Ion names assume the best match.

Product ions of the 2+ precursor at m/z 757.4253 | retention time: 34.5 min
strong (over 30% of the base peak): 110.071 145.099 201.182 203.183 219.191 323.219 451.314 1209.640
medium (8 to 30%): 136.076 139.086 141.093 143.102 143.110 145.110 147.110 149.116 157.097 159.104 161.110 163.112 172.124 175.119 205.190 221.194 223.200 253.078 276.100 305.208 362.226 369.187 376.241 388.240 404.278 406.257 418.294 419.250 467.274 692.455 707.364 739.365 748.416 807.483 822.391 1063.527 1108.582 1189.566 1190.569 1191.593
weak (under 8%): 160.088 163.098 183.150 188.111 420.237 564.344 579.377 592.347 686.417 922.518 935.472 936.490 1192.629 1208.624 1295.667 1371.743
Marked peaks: y1 = 451.314 | y2 = 579.377 | y3 = 692.455 | y4 = 807.483 | y5 = 922.518 | y6 = 1108.582 | b1 = 406.257 | b2 = 592.347 | b3 = 707.364 | b4 = 822.391 | b5 = 935.472 | b6 = 1063.527 | a2 = 564.344 | precursor-H2O^2 = 748.416 | intact tag = 305.208
What it could be:
1. [+304.2054]-TWDDLQK[+304.2054], 99%
Mods: an iTRAQ 8-plex tag on the N-terminus and an iTRAQ 8-plex tag on K7
Mass error: -2.5 ppm
Matched intensity: 19%
Cleavages seen: 6 of 6

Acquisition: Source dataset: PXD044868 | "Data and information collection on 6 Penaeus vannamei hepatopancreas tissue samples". The biological source of the sample is Penaeus vannamei. Conditions of this sample: material: hepatopancreas; treatment: white spot syndrome virus infection; time: 12 h post infection. The sample was digested using trypsin. Spectra from Q Exactive HF.